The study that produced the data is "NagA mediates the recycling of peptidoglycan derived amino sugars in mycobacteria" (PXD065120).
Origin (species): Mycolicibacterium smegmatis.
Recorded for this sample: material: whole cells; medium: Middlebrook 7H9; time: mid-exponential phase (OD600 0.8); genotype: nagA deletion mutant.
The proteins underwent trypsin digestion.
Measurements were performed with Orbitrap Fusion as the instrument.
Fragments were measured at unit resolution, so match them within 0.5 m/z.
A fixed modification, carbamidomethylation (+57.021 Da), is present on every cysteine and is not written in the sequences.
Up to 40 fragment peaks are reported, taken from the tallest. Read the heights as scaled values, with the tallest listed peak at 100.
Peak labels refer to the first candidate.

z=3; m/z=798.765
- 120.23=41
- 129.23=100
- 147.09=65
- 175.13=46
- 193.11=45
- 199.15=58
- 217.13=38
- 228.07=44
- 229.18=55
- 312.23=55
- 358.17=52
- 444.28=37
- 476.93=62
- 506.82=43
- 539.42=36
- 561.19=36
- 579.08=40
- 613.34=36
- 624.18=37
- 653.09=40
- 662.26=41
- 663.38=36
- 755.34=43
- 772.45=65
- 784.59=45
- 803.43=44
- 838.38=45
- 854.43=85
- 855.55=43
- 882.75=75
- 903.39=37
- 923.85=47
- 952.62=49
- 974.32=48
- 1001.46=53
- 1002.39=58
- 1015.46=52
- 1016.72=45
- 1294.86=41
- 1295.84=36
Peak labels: {"147.09": "y1", "855.55": "y8", "952.62": "y9", "476.93": "y9²⁺", "1294.86": "y13", "755.34": "b8", "854.43": "b9", "1001.46": "b10", "1295.84": "y13 isotope"}
Proposed sequence: FAAGHAEAVFVSGPTPDVVAKPVK
Est. probability: 90%
Mods: none
Molecular formula: C111H172N28O31
Calculated monoisotopic mass: 2393.2743 Da
Order not fixed by the main ion series: F1-A8, S12-T15, D17-V23